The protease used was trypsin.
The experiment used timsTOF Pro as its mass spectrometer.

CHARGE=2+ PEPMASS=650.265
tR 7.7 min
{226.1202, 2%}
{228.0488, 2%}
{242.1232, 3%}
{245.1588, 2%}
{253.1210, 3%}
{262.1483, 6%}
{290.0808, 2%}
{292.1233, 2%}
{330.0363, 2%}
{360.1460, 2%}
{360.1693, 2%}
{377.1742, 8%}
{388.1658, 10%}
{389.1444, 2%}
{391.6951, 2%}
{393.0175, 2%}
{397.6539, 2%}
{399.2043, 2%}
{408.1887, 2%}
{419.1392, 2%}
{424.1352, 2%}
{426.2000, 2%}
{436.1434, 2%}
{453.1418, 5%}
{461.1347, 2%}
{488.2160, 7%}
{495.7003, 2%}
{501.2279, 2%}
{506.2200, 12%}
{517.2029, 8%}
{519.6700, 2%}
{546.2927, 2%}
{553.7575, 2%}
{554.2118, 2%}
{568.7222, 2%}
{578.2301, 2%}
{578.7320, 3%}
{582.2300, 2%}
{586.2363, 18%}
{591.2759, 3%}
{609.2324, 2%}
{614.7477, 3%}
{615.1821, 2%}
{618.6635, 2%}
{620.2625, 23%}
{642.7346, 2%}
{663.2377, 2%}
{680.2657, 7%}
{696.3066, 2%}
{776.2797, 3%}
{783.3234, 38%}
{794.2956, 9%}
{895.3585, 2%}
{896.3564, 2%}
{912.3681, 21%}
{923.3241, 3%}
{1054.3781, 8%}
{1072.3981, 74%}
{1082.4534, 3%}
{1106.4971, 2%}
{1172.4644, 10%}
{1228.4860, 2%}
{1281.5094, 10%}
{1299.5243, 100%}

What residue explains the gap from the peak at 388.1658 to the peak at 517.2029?
The distance between the peaks is 129.0371, which fits the residue mass of glutamate (E), 129.0426.

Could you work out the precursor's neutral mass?
1298.515 Da, i.e. (m/z − 1.00728) × 2.

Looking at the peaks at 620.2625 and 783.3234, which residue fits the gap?
The two peaks differ by 163.0609; this matches tyrosine (Y), residue mass 163.0633.

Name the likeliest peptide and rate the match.
AGVC(cam)EYNEDSR
Match probability: 99%

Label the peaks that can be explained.
262.1483 [y2]; 377.1742 [y3]; 506.2200 [y4]; 620.2625 [y5]; 783.3234 [y6]; 912.3681 [y7]; 1072.3981 [y8]; 586.2363 [y9^2]; 1228.4860 [y10]; 614.7477 [y10^2]; 388.1658 [b4]; 517.2029 [b5]; 680.2657 [b6]; 360.1460 [y3-NH3]; 1054.3781 [y8-H2O]; 360.1693 [a4]; 1299.5243 [precursor]; 290.0808 [internal C(cam)E]; 453.1418 [internal C(cam)EY]